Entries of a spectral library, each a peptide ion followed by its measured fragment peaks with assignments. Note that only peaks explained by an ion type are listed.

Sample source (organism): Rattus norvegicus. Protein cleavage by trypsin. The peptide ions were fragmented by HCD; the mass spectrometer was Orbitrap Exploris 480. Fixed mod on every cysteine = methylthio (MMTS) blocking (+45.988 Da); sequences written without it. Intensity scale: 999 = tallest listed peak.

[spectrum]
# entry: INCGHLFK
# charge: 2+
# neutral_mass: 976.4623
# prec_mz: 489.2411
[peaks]
pk 110.071 195 = immonium H
pk 120.081 271 = immonium F
pk 129.102 228 = y1-H2O
pk 130.086 199 = y1-NH3
pk 147.113 272 = y1
pk 195.088 42 = internal GH
pk 200.140 77 = a2
pk 211.108 131 = b2-NH3
pk 223.155 26 = internal HL-CO
pk 228.134 253 = b2
pk 251.151 63 = internal HL
pk 294.181 138 = y2
pk 308.173 37 = internal GHL
pk 344.084 186 = internal CGH
pk 375.678 47 = y6 2+
pk 407.268 107 = y3
pk 432.696 102 = y7 2+
pk 455.238 32 = internal GHLF
pk 457.171 150 = internal CGHL
pk 543.219 98 = a5
pk 544.325 69 = y4
pk 554.185 78 = b5-NH3
pk 571.212 271 = b5
pk 601.346 178 = y5
pk 684.299 67 = b6
pk 750.342 647 = y6
pk 831.361 30 = b7
pk 847.362 235 = y7-NH3
pk 864.384 999 = y7
Confidence: 0.99

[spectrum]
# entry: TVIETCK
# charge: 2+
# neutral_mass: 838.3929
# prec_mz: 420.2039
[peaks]
pk 129.102 73 = y1-H2O
pk 130.086 16 = y1-NH3
pk 147.113 58 = y1
pk 173.128 999 = a2
pk 183.112 17 = b2-H2O
pk 201.123 184 = b2
pk 215.139 18 = internal IE-CO
pk 243.133 53 = internal IE
pk 278.099 14 = y2-H2O
pk 296.110 100 = y2
pk 320.143 15 = y5 2+
pk 326.170 19 = internal IET-H2O
pk 344.181 34 = internal IET
pk 379.145 11 = y3-H2O
pk 397.157 204 = y3
pk 508.190 55 = y4-H2O
pk 526.199 133 = y4
pk 621.271 34 = y5-H2O
pk 639.283 596 = y5
pk 738.352 49 = y6
Confidence: 0.99

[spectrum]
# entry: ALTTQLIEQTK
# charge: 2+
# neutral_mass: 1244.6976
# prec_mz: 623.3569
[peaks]
pk 129.103 91 = y1-H2O
pk 130.086 71 = y1-NH3
pk 147.113 135 = y1
pk 157.133 999 = a2
pk 185.128 738 = b2
pk 197.128 157 = internal LT-H2O
pk 203.102 148 = internal TT
pk 215.139 168 = internal LT
pk 227.176 51 = internal LI
pk 230.114 141 = internal TQ
pk 242.151 52 = internal QL
pk 248.161 143 = y2
pk 268.167 57 = b3-H2O
pk 286.176 229 = b3
pk 313.150 84 = internal TTQ-H2O
pk 331.162 83 = internal TTQ
pk 343.199 55 = internal TQL
pk 358.211 69 = y3-H2O
pk 359.194 96 = y3-NH3
pk 369.213 188 = b4-H2O
pk 376.217 184 = y3
pk 421.247 157 = y7-H2O 2+
pk 444.246 90 = internal LTTQ
pk 472.263 59 = y8-NH3 2+
pk 480.771 50 = y8 2+
pk 487.253 114 = y4-H2O
pk 497.272 56 = b5-H2O
pk 505.261 471 = y4
pk 515.282 64 = b5
pk 522.291 116 = y9-H2O 2+
pk 531.292 157 = y9 2+
pk 614.349 162 = precursor-H2O 2+
pk 618.345 659 = y5
pk 731.430 760 = y6
pk 841.485 56 = y7-H2O
pk 842.464 292 = y7-NH3
pk 859.485 421 = y7
pk 960.534 565 = y8
pk 1043.581 71 = y9-H2O
pk 1061.587 697 = y9
Confidence: 0.99

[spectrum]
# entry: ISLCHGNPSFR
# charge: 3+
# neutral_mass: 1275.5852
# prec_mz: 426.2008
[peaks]
pk 110.071 107 = immonium H
pk 120.081 22 = immonium F
pk 173.128 134 = a2
pk 175.118 45 = y1
pk 183.113 34 = b2-H2O
pk 201.123 999 = b2
pk 253.640 10 = y4 2+
pk 259.068 21 = internal CH-CO
pk 287.062 32 = internal CH
pk 344.087 12 = internal CHG
pk 407.701 173 = y7 2+
pk 458.124 10 = internal CHGN
pk 482.200 118 = y8 2+
pk 487.181 17 = internal SLCH
pk 506.273 82 = y4
pk 538.745 33 = y9 2+
pk 539.249 35 = y9 2+ isotope
pk 582.257 228 = y10 2+
pk 603.293 12 = y5-NH3
pk 677.337 188 = y6
pk 814.396 61 = y7
pk 963.388 53 = y8
Confidence: 0.99